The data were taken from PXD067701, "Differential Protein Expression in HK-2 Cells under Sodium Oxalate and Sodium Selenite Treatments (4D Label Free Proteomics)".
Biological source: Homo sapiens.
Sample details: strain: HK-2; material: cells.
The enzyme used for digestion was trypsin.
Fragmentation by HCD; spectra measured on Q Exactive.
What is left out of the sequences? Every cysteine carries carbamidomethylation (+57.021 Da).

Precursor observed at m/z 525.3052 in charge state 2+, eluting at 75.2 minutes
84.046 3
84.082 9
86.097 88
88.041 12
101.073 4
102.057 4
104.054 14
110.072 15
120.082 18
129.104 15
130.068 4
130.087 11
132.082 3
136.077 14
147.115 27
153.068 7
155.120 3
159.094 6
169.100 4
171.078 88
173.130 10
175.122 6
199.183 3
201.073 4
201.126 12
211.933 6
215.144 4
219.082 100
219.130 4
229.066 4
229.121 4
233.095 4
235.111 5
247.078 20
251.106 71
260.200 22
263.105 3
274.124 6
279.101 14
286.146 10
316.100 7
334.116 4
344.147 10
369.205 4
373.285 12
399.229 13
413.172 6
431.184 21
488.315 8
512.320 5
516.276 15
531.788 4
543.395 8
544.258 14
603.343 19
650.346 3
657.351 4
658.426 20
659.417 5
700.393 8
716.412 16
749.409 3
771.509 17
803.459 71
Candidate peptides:
* DYIDGILIK: confident
Chemical formula: C49H80N10O15
Share of listed intensity explained: 38%
Backbone bonds with an ion: 6 of 8
Protein match: WD repeat-containing protein 75 (WDR75, Q8IWA0)
Position in protein: 86-94
Observed mass: 1048.596 Da
Residues the ladder does not order: D1-Y2, G5-I6
Annotated peaks:
  147.115 y_1 +K
  260.200 y_2 +I
  373.285 y_3 +L
  543.395 y_5 +GI
  658.426 y_6 +D
  771.509 y_7 +I
  279.101 b_2 +DY
  129.104 y_1-18
  130.087 y_1-17
  88.041 a_1
  251.106 a_2
  286.146 IDG internal
  399.229 IDGI internal
  84.082 imm(K-17)
  86.097 imm(L/I)
  136.077 imm(Y)